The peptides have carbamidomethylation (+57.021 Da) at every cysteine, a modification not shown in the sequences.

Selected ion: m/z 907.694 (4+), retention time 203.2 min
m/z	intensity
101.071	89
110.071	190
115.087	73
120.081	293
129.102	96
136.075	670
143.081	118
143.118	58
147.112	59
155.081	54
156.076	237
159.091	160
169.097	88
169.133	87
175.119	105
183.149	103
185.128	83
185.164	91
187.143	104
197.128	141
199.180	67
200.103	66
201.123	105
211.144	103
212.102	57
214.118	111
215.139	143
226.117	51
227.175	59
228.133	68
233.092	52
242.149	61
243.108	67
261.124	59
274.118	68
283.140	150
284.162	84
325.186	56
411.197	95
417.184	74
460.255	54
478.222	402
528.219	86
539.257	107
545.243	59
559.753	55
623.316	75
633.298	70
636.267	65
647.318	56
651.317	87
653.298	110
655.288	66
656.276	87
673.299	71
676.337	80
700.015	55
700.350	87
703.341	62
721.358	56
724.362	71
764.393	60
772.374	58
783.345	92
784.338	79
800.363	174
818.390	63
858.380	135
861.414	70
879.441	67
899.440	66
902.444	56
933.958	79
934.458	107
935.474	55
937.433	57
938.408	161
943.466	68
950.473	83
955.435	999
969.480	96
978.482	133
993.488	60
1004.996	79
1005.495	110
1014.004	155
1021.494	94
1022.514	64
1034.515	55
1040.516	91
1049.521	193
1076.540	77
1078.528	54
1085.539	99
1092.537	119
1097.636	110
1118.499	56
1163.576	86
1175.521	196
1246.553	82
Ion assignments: y1 +H 156.076 | y3 +NF 417.184 | y4 +Q 545.243 | y5 +Q 673.299 | y7 +GQ 858.380 | y8 +P 955.435 | y8++ 478.222 | y9 +Y 1118.499 | y9++ 559.753 | y10 +G 1175.521 | y11 +A 1246.553 | b2 +LT 215.139 | b5 +SWY 651.317 | b6 +L 764.393 | b17++ 899.440 | b19++ +SA 978.482 | b20++ +A 1014.004 | b21++ +A 1049.521 | y4-NH3 528.219 | y5-NH3 656.276 | y6-NH3 784.338 | y8-NH3 938.408 | b2-H2O 197.128 | b3-H2O 284.162 | b5-H2O 633.298 | b7-NH3 861.414 | b18-H2O++ 933.958 | b18-NH3++ 934.458 | b19-H2O++ 969.480 | b20-H2O++ 1004.996 | b20-NH3++ 1005.495 | b21-H2O++ 1040.516 | a2 187.143 | a5 623.316 | int. AA-CO 115.087 | int. AA 143.081 | int. PG 155.081 | int. LA 185.128 | int. QA 200.103 | int. AAA 214.118 | int. LN 228.133 | int. NQ 243.108 | int. YP 261.124 | int. SW 274.118 | int. PGQ 283.140 | int. PGQQ 411.197 | int. PGQQQ 539.257 | int. PGQQQN 653.298 | imm(Q) 101.071 | imm(H) 110.071 | imm(F) 120.081 | imm(Y) 136.075 | imm(W) 159.091
Suggested sequence: LTSWYLNQAGGDLGHLASAAAAAAAAGYPGQQQNFH 90%
Formula: C161H235N47O50; Bonds covered: 16 of 35; Protein match: Forkhead box protein C1 (FOXC1, Q12948); Organism: Homo sapiens; Measured neutral mass: 3626.747 Da

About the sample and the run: The sample analysed here came from Homo sapiens. Experimental condition: material: breast tumour tissue (FFPE) spiked with super-SILAC mix. Peptide fragmentation: HCD.